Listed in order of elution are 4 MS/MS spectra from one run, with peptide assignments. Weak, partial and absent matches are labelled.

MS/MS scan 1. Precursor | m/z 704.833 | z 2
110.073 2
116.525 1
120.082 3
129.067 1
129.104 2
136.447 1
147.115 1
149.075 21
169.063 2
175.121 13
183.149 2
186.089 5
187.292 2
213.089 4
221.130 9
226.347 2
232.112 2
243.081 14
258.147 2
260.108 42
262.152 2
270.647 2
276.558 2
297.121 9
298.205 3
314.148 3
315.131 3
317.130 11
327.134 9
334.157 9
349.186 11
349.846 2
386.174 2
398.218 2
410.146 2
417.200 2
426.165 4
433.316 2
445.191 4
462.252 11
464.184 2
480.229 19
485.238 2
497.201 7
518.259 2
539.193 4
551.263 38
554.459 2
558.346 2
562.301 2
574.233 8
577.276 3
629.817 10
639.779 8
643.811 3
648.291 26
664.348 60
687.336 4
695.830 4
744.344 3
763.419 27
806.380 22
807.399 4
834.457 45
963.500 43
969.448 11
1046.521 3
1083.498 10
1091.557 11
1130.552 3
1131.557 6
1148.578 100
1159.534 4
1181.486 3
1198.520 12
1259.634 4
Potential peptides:
* MQGQEAVLAMSSR at M+1 [0.90]
Bond coverage: 11 of 12
Protein: Splicing factor 3B subunit 3 (SF3B3, Q15393)
Protein positions: 706-718
Precursor neutral mass: 1407.651 Da (M+1 peak)
Peak assignments: [(175.121, "y1"), (186.089, "internal-QG"), (232.112, "a2"), (243.081, "b2-NH3"), (260.108, "b2"), (262.152, "y2"), (297.121, "internal-GQE-H2O"), (314.148, "internal-QGQ"), (315.131, "internal-GQE"), (317.130, "b3"), (349.186, "y3"), (445.191, "b4"), (480.229, "y4"), (551.263, "y5"), (574.233, "b5"), (629.817, "y12-H2O 2+"), (664.348, "y6"), (695.830, "precursor-NH3 2+"), (744.344, "b7"), (763.419, "y7"), (834.457, "y8"), (963.500, "y9"), (1091.557, "y10"), (1131.557, "y11-NH3"), (1148.578, "y11")]

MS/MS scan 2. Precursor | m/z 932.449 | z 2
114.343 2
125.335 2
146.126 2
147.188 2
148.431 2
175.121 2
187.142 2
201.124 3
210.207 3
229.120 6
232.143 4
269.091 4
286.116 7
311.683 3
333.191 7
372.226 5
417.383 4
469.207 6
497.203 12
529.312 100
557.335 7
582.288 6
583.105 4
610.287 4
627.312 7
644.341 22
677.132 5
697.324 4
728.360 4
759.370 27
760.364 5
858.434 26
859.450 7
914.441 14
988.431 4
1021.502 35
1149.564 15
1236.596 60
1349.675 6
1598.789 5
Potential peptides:
* VEGNNLSQYVDDPVTGR at M+1 [0.45]
* VEGN[Deamidated]NLSQYVDDPVTGR [0.25]
* VEGNN[Deamidated]LSQYVDDPVTGR [0.20]
Protein: Tumor protein p73 (TP73, O15350)
Protein positions: 217-233
Precursor neutral mass: 1862.883 Da (M+1 peak)
Peak assignments, taking the likeliest candidate: [(175.121, "y1"), (201.124, "a2"), (229.120, "b2"), (232.143, "y2"), (286.116, "internal-GNN"), (333.191, "y3"), (497.203, "b5-NH3"), (529.312, "y5"), (610.287, "b6-NH3"), (627.312, "b6"), (644.341, "y6"), (697.324, "b7-NH3"), (759.370, "y7"), (858.434, "y8"), (1021.502, "y9"), (1149.564, "y10"), (1236.596, "y11"), (1349.675, "y12")]

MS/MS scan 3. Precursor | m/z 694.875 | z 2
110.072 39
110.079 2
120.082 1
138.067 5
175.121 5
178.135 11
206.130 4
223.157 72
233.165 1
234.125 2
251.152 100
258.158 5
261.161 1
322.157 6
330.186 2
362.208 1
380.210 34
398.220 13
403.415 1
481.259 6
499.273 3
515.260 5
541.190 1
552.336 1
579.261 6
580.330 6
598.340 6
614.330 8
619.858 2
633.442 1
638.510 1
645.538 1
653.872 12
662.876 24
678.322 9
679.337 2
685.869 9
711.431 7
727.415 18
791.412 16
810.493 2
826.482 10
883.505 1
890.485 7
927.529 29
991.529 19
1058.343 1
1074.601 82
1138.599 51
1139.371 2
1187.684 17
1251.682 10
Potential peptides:
* HLFTVLVQEM[Oxidation]R [0.99]
Bond coverage: 9 of 10
Protein: Acidic mammalian chitinase (CHIA, Q9BZP6)
Protein positions: 153-163
Precursor neutral mass: 1387.735 Da
Peak assignments: [(110.072, "Imm-H"), (120.082, "Imm-F"), (175.121, "y1"), (223.157, "a2"), (233.165, "internal-LF-CO"), (251.152, "b2"), (258.158, "y2-CH4SO"), (261.161, "internal-LF"), (322.157, "y2"), (362.208, "internal-LFT"), (380.210, "b3-H2O"), (398.220, "b3"), (481.259, "b4-H2O"), (499.273, "b4"), (515.260, "y4-CH4SO"), (579.261, "y4"), (580.330, "b5-H2O"), (598.340, "b5"), (614.330, "y5-CH4SO"), (662.876, "precursor-CH4SO 2+"), (678.322, "y5"), (685.869, "precursor-H2O 2+"), (711.431, "b6"), (727.415, "y6-CH4SO"), (791.412, "y6"), (810.493, "b7"), (826.482, "y7-CH4SO"), (890.485, "y7"), (927.529, "y8-CH4SO"), (991.529, "y8"), (1074.601, "y9-CH4SO"), (1138.599, "y9"), (1187.684, "y10-CH4SO"), (1251.682, "y10")]

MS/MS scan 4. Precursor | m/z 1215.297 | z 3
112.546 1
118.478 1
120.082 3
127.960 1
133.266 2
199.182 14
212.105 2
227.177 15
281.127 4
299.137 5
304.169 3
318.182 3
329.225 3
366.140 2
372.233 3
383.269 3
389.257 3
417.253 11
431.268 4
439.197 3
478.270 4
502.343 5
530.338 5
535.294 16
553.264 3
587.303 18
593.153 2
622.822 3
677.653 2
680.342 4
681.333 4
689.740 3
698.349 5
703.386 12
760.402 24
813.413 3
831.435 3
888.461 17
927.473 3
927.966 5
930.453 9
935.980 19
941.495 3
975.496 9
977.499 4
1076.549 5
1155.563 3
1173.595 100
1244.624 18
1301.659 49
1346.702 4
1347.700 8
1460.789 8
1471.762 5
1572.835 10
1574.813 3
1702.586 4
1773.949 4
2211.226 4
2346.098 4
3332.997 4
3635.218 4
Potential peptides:
* LIVGFPTYGHNFILSNPSNTGIGAPTSGAGPAGPYAK [0.99]
Bond coverage: 17 of 36
Protein: Acidic mammalian chitinase (CHIA, Q9BZP6)
Protein positions: 260-296
Precursor neutral mass: 3642.869 Da
Peak assignments: [(120.082, "Imm-F"), (199.182, "a2"), (212.105, "internal-NP"), (227.177, "b2"), (281.127, "internal-SNP-H2O"), (299.137, "internal-SNP"), (304.169, "internal-VGF"), (383.269, "b4"), (417.253, "internal-IVGF"), (478.270, "y4"), (502.343, "a5"), (530.338, "b5"), (535.294, "y5"), (587.303, "y13 2+"), (622.822, "y14 2+"), (703.386, "y7"), (760.402, "y8"), (831.435, "y9"), (888.461, "y10"), (935.980, "y21 2+"), (975.496, "y11"), (1076.549, "y12"), (1173.595, "y13"), (1244.624, "y14"), (1301.659, "y15"), (1346.702, "b12"), (1471.762, "y17"), (1574.813, "b33-H2O 2+"), (1773.949, "b16")]

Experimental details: The sample was obtained from Homo sapiens. Protease used: trypsin. Fragment ions were generated by HCD.